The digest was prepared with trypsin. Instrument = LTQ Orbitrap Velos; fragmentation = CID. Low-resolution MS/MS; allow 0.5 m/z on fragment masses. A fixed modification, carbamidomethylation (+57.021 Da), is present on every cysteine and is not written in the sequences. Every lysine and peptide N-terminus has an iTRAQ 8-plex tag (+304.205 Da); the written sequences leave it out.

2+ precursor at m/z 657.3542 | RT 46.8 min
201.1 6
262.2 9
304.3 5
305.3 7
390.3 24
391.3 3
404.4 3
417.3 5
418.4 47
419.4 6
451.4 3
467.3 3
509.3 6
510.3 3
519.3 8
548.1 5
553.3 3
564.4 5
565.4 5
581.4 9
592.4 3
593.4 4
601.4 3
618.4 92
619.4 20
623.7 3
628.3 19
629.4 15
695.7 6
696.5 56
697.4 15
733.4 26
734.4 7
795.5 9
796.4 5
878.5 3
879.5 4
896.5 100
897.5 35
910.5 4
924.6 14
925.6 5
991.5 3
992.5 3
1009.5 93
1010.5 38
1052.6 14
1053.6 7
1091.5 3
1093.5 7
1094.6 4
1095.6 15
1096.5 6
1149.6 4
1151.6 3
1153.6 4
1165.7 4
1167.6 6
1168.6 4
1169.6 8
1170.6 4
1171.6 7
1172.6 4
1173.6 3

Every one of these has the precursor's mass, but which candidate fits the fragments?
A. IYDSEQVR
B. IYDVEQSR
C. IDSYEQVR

Choice B, IYDVEQSR. Matching the b and y ions to the spectrum gives 6 for A, 12 for B and 3 for C.

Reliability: almost certain, 99%
Interpreted peaks: 262.2 [y2], 390.3 [a1 or y3], 418.4 [b1], 419.4 [b1 M+1], 519.3 [y4], 553.3 [a2], 581.4 [b2], 601.4 [y5-NH3], 618.4 [y5], 619.4 [y5 M+1], 696.5 [b3], 697.4 [b3 M+1], 733.4 [y6], 734.4 [y6 M+1], 795.5 [b4], 796.4 [b4 M+1], 878.5 [y7-H2O], 879.5 [y7-NH3], 896.5 [y7], 897.5 [y7 M+1], 924.6 [b5], 925.6 [b5 M+1], 1052.6 [b6], 1053.6 [b6 M+1]